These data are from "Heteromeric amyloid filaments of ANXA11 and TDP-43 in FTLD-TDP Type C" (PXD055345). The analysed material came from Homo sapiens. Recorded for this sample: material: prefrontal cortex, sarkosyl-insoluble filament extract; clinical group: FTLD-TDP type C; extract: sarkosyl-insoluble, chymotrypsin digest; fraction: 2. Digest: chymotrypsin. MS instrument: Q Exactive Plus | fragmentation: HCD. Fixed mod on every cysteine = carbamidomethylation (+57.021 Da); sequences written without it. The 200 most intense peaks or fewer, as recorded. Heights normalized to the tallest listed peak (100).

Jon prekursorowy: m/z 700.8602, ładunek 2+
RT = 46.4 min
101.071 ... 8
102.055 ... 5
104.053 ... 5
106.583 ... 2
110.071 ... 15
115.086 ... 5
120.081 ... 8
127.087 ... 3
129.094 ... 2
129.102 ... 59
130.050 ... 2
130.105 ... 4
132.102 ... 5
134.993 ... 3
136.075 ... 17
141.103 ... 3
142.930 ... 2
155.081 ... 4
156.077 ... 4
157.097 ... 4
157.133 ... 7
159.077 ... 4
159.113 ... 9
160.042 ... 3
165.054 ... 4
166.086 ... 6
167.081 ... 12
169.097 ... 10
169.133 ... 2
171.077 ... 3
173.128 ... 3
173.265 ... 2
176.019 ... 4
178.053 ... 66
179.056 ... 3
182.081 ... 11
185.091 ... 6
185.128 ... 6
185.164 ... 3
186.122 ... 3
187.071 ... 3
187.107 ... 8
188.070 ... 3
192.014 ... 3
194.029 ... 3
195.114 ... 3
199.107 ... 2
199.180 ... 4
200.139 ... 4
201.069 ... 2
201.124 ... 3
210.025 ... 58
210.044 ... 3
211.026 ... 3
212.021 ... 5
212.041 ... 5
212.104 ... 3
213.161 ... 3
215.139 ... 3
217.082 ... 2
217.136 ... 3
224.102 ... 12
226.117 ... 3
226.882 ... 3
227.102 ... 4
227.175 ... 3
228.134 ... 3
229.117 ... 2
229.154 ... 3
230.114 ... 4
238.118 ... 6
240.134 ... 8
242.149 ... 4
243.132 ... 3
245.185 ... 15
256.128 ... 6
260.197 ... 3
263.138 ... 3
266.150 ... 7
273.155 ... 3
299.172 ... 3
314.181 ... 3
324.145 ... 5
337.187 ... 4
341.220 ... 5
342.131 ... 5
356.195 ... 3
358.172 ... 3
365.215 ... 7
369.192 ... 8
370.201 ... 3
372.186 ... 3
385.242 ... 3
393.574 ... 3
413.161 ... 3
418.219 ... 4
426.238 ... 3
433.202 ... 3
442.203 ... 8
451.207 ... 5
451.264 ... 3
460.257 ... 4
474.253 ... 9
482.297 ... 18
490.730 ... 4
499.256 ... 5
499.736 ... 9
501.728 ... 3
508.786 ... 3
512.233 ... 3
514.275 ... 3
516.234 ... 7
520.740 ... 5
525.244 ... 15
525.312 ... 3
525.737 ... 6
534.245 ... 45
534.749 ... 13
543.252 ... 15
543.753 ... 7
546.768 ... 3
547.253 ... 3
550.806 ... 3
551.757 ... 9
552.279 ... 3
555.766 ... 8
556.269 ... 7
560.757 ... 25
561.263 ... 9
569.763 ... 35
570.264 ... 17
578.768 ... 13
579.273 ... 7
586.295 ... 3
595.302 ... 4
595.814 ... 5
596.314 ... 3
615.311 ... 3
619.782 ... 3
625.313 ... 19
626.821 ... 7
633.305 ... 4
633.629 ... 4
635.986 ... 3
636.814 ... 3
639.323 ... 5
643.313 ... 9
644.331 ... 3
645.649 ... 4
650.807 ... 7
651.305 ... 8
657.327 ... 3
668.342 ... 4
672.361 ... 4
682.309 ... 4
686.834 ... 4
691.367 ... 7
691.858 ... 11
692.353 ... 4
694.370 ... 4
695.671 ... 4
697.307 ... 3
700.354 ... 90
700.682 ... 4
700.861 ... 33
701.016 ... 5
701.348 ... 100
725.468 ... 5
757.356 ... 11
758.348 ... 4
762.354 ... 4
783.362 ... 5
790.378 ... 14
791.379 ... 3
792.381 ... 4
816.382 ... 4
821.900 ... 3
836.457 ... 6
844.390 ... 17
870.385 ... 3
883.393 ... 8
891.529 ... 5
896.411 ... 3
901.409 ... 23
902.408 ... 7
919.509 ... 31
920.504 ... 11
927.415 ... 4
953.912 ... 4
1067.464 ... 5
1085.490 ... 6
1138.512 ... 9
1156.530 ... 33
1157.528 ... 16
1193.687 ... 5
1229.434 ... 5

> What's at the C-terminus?
Leucine or isoleucine (L/I).

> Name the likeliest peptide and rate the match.
KAGGGAGGSGGSGPSAIL, probability 0.99

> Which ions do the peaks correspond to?
132.102	y1
245.185	y2
200.139	b2
314.181	b4
499.256	b7
643.313	b9
757.356	b11
844.390	b12
901.409	b13
451.207	b13++
499.736	b14++
1085.490	b15
543.252	b15++
1156.530	b16
578.768	b16++
227.175	y2-H2O
385.242	y4-H2O
482.297	y5-H2O
240.134	b3-NH3
883.393	b13-H2O
442.203	b13-H2O++
490.730	b14-H2O++
534.245	b15-H2O++
1138.512	b16-H2O
569.763	b16-H2O++
691.858	parent-H2O++
700.861	parent++
238.118	int. PSA-H2O
256.128	int. PSA
534.749	b15-H2O++ isotope
543.753	b15++ isotope
570.264	b16-H2O++ isotope
579.273	b16++ isotope
902.408	b13 isotope
1157.528	b16 isotope

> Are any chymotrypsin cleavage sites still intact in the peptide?
None.

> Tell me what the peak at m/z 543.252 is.
m/z 543.252 = b15++; the first 15 residues (KAGGGAGGSGGSGPS), charge 2+.